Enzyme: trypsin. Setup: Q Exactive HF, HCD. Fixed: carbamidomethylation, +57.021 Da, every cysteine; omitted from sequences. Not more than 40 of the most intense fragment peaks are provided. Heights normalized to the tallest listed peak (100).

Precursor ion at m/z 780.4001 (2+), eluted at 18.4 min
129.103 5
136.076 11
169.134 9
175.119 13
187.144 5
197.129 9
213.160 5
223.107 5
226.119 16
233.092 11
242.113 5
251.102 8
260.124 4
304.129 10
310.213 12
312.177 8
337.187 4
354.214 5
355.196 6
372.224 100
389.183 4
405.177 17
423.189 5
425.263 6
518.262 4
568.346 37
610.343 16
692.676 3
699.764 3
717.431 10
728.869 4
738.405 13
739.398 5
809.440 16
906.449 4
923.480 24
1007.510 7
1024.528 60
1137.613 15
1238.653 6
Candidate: no peptide assigned